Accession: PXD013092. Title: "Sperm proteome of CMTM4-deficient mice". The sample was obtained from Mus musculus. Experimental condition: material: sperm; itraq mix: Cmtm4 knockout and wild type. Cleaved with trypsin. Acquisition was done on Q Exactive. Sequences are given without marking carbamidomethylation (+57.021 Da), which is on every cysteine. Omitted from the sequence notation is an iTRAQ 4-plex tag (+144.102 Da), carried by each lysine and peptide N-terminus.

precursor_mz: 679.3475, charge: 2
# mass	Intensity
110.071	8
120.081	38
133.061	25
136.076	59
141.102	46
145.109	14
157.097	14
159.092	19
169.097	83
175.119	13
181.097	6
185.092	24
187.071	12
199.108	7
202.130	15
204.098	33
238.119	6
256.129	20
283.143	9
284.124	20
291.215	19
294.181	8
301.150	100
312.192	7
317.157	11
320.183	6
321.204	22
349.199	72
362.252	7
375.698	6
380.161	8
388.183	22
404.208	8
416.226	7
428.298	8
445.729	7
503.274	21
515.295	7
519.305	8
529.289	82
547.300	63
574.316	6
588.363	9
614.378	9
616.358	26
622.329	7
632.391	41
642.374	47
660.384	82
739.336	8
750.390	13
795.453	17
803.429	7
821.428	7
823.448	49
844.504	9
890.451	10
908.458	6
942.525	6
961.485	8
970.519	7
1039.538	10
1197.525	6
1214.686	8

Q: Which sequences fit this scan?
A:
  GFPTIYFSPAN, probability 99%

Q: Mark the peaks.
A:
- 133.061: y1
- 204.098: y2
- 301.150: y3
- 388.183: y4
- 202.130: b1
- 349.199: b2
- 547.300: b4
- 660.384: b5
- 823.448: b6
- 970.519: b7
- 187.071: y2-NH3
- 284.124: y3-NH3
- 529.289: b4-H2O
- 642.374: b5-H2O
- 1039.538: b8-H2O
- 321.204: a2
- 519.305: a4
- 632.391: a5
- 795.453: a6
- 942.525: a7
- 141.102: internal PA-CO
- 157.097: internal SP-CO
- 169.097: internal PA
- 181.097: internal PT-H2O
- 185.092: internal SP
- 199.108: internal PT
- 238.119: internal SPA-H2O
- 256.129: internal SPA
- 294.181: internal PTI-H2O
- 312.192: internal PTI
- 120.081: Imm-F
- 136.076: Imm-Y
- 145.109: tag ion

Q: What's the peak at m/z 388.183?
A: mz=388.183; ion=y4; description=the last 4 residues (SPAN), charge 1+

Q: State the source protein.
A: Protein disulfide-isomerase A3 (Pdia3, P27773), residues 449 to 459.

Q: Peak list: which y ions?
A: y1, y2, y3 and y4.

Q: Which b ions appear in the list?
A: b1, b2, b4, b5, b6 and b7.